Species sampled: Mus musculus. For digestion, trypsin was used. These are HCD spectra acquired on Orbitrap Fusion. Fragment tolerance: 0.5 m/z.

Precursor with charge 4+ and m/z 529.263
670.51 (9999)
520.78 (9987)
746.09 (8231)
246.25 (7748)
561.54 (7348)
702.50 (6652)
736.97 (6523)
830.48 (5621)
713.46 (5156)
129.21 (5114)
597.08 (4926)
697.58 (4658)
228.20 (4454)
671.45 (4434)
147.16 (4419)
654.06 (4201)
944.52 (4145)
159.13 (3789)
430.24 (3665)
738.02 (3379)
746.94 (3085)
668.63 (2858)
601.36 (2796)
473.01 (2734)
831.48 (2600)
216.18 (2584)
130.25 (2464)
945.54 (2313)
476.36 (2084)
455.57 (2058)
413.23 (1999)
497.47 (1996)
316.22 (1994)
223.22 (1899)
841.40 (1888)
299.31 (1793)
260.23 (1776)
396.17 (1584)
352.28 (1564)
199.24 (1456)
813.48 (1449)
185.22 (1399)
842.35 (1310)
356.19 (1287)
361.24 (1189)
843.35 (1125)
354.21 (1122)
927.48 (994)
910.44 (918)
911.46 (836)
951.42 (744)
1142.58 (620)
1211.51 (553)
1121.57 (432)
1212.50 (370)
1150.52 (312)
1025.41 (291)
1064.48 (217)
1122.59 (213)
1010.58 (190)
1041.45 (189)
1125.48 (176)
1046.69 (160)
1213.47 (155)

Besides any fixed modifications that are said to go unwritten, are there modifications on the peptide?
No.

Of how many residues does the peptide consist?
Residues: 18.

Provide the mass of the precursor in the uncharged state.
That works out to 2113.023 Da: (m/z − 1.00728) × 4.

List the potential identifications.
1. WENPPPSNAGLEDFERKK: 99%

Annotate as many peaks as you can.
147.16 is y1; 159.13 is W immonium; 316.22 is b2; 354.21 is y5²⁺; 361.24 is b6²⁺; 413.23 is b3-NH3 or y3-H2O; 430.24 is b3; 476.36 is y7²⁺; 497.47 is b9²⁺; 561.54 is y9²⁺; 597.08 is y10²⁺; 654.06 is y11²⁺; 697.58 is y12²⁺; 746.09 is y13²⁺; 951.42 is y7; 1064.48 is y8; 1121.57 is y9; 1122.59 is y9 iso1